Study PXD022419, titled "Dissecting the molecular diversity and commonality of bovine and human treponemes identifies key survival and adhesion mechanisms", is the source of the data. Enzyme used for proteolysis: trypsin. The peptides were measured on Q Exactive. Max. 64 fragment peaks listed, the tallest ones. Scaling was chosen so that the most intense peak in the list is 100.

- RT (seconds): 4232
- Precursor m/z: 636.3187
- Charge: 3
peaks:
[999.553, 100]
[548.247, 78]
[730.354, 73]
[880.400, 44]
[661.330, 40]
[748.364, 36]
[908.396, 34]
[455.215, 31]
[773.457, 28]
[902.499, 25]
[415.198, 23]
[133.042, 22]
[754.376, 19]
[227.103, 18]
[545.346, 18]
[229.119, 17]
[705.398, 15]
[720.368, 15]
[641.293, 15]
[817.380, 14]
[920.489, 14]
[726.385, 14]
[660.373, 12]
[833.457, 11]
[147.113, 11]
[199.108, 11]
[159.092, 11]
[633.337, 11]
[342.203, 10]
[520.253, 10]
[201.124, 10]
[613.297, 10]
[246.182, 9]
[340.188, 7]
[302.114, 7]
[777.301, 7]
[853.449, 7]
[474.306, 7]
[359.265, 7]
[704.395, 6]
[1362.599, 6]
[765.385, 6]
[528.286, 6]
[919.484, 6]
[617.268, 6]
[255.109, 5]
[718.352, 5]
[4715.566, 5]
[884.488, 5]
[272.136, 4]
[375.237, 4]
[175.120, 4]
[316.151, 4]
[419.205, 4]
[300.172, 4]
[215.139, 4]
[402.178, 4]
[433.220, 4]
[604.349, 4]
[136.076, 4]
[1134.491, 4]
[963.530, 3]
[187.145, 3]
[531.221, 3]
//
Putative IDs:
1) DRFEISC[Carbamidomethyl]PELDWLVK (prob. 80%)
2) DRFEISC[Carbamidomethyl]PELDWIVK (prob. 15%)
Measured neutral mass: 1905.934 Da
Peaks accounted for for the first candidate: [(133.042, "imm C(cam)"), (147.113, "y1+"), (159.092, "imm W"), (199.108, "internal PE-CO"), (201.124, "internal IS"), (227.103, "internal PE"), (229.119, "internal LD"), (246.182, "y2+"), (255.109, "b2-NH3+"), (272.136, "b2+"), (300.172, "internal WL"), (302.114, "internal DW"), (340.188, "internal PEL"), (359.265, "y3+"), (402.178, "b3-NH3+"), (415.198, "internal LDW"), (419.205, "b3+"), (433.220, "internal RFE"), (455.215, "internal PELD"), (520.253, "a4+"), (528.286, "internal LDWL"), (531.221, "b4-NH3+"), (545.346, "y4+"), (548.247, "b4+"), (633.337, "a5+"), (641.293, "internal PELDW"), (660.373, "y5+"), (661.330, "b5+"), (720.368, "a6+"), (730.354, "b6-H2O+"), (748.364, "b6+"), (754.376, "internal PELDWL"), (773.457, "y6+"), (880.400, "a7+"), (884.488, "y7-H2O+"), (902.499, "y7+"), (908.396, "b7+"), (999.553, "y8+"), (1134.491, "b9+"), (1362.599, "b11+")]